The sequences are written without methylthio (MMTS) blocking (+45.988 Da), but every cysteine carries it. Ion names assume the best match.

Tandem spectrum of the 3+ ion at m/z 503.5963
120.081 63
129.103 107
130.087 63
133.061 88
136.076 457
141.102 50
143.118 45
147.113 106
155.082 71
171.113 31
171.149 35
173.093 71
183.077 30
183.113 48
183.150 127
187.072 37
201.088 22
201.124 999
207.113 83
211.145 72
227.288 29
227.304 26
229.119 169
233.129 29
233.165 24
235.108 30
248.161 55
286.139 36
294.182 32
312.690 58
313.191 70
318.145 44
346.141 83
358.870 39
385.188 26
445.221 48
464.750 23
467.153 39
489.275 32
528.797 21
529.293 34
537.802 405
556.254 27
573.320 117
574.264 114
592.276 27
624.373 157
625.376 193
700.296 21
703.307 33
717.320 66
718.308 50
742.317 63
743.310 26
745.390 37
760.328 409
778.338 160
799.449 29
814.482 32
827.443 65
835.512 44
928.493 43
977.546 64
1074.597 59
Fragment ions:
147.113	y1 +K
248.161	y2 +T
814.482	y7
977.546	y8 +Y
489.275	y8++
1074.597	y9 +P
537.802	y9++
573.320	y10++ +A
201.088	b2 +EA
129.103	y1-H2O
130.087	y1-NH3
528.797	y9-H2O++
529.293	y9-NH3++
183.077	b2-H2O
346.141	b3-H2O
173.093	a2
136.076	imm(Y)
Proposed sequence: EAYAPYERPALTK - firm
PTMs: none | Formula: C69H105N17O21 | Theoretical neutral mass: 1507.7671 Da | Mass error: -0.0 ppm | Share of listed intensity explained: 30% | Neutral mass: 1507.767 Da

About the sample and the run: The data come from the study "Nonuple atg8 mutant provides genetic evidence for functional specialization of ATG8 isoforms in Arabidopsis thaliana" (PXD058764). The material is from Arabidopsis thaliana. The sample: strain: Col-0; material: seedlings, 7-day-old; extract: streptavidin pull-down of biotinylated proteins, on-bead trypsin digest. For digestion, trypsin was used. Acquired on Orbitrap Exploris 480 with HCD.